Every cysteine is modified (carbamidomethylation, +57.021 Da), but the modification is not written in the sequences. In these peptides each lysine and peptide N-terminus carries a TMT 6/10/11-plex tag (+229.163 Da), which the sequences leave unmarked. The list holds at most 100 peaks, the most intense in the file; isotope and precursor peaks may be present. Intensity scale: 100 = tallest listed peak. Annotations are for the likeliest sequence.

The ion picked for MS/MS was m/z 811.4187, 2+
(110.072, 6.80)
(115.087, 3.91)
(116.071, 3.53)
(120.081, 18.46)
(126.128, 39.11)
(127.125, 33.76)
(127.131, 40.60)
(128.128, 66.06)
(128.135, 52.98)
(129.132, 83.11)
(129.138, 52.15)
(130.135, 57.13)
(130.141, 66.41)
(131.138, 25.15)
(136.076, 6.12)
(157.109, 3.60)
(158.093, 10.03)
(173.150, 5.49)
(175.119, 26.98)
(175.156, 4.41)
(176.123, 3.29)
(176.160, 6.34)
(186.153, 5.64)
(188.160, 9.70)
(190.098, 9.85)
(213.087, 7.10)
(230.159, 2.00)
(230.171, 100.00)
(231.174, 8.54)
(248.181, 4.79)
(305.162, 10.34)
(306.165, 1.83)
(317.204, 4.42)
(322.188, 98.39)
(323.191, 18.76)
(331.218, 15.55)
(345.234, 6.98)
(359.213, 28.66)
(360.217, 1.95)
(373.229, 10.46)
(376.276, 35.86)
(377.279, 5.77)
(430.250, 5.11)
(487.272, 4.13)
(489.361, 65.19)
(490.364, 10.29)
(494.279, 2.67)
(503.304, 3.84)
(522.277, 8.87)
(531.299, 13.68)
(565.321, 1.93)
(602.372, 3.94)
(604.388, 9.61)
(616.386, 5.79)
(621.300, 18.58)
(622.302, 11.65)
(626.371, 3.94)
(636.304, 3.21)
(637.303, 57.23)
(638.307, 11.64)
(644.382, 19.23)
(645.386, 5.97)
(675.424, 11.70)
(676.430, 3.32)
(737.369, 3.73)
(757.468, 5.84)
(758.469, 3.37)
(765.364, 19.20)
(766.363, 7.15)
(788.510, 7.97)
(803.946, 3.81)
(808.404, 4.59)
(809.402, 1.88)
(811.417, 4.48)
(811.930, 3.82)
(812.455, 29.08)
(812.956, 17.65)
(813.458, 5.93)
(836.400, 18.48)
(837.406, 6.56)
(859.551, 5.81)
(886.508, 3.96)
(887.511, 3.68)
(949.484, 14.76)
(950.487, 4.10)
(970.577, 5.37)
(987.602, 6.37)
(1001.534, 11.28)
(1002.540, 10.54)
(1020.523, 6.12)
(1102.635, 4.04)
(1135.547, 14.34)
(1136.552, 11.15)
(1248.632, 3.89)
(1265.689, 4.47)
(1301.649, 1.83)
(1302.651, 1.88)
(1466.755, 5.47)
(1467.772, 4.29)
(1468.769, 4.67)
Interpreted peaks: y1 +R = 175.119, y2 +F = 322.188, y5 +SPD = 621.300, b1 +E(me) = 373.229, b2 +G = 430.250, b3 +T = 531.299, b4 +L = 644.382, b5 +I = 757.468, b6 +E = 886.508, b7 +D = 1001.534, y1-H2O = 157.109, y1-NH3 = 158.093, y2-NH3 = 305.162, b4-H2O = 626.371, a1 = 345.234, a3 = 503.304, a4 = 616.386, p²⁺ = 811.417, F immonium = 120.081, intact tag = 230.171, reporter ion = 126.128, reporter ion = 127.125, reporter ion = 127.131, reporter ion = 128.128, reporter ion = 128.135, reporter ion = 129.132, reporter ion = 129.138, reporter ion = 130.135, reporter ion = 130.141, reporter ion = 131.138, y1 13C = 176.123, intact tag 13C = 231.174, y2-NH3 13C = 306.165, y2 13C = 323.191, y5 13C = 622.302, b4 13C = 645.386, b5 13C = 758.469, b6 13C = 887.511, b7 13C = 1002.540
Sequence: E(me)GTLIEDSPDFR - strong, 85%
Molecular formula: C68[13C]4H113N16[15N]O25; Calculated mass: 1620.8198 Da; Intensity explained: 62%; Bonds covered: 9 of 11; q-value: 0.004; Protein's organism: Mus musculus; Measured neutral mass: 1620.823 Da; Stretches of unproven order: S8-D10

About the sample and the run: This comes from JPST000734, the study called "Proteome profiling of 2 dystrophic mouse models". This one is from Mus musculus. Sample details: strain: C57BL/6 background; material: tibialis anterior muscle; health: mixed: healthy and Duchenne muscular dystrophy models; multiplexed genotypes: wild type, mdx, mdx52 (3 mice each); fraction: IEF fraction 17. The protease used was trypsin. Setup: Q Exactive, HCD.